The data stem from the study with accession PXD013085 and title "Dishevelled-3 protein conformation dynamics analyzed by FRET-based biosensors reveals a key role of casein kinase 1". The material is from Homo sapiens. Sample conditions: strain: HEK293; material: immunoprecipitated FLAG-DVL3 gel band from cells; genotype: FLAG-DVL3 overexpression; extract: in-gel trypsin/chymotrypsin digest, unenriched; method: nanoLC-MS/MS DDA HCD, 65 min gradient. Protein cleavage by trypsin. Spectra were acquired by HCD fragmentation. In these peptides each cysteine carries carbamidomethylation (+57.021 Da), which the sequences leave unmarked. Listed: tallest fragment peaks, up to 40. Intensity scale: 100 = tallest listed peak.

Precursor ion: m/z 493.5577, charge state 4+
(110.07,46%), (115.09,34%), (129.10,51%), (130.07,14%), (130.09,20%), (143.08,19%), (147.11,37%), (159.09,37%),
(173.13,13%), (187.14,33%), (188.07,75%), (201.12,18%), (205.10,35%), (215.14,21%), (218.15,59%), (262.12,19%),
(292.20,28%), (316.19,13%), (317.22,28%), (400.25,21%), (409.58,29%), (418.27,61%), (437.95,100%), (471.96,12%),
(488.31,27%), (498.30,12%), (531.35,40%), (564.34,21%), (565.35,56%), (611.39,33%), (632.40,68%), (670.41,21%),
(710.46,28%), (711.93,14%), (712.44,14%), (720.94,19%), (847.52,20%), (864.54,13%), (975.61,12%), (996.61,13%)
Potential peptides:
- VLREIVHKPGPITLTVAK (confidence 99%)
PTMs: none | Molecular formula: C91H159N25O23 | Mass error: -1.2 ppm | Intensity explained: 66% | Protein: Segment polarity protein dishevelled homolog DVL-3 (DVL3, Q92997) | Taxon: Homo sapiens
Annotation:
(110.07,46%) <immonium H>, (115.09,34%) <unknown>, (129.10,51%) <y1-18>, (130.07,14%) <unknown>, (130.09,20%) <y1-17>, (143.08,19%) <unknown>, (147.11,37%) <y1>, (159.09,37%) <unknown>,
(173.13,13%) <unknown>, (187.14,33%) <int. IT-28>, (188.07,75%) <unknown>, (201.12,18%) <y2-17>, (205.10,35%) <unknown>, (215.14,21%) <int. IT>, (218.15,59%) <y2>, (262.12,19%) <unknown>,
(292.20,28%) <unknown>, (316.19,13%) <int. TLT>, (317.22,28%) <y3>, (400.25,21%) <y4-18>, (409.58,29%) <b11^3>, (418.27,61%) <y4>, (437.95,100%) <unknown>, (471.96,12%) <unknown>,
(488.31,27%) <b8^2>, (498.30,12%) <b4>, (531.35,40%) <y5>, (564.34,21%) <unknown>, (565.35,56%) <b10^2>, (611.39,33%) <b5>, (632.40,68%) <y6>, (670.41,21%) <b12^2>,
(710.46,28%) <b6>, (711.93,14%) <b13-18^2>, (712.44,14%) <b13-18^2 13C>, (720.94,19%) <b13^2>, (847.52,20%) <b7>, (864.54,13%) <unknown>, (975.61,12%) <b8>, (996.61,13%) <y10>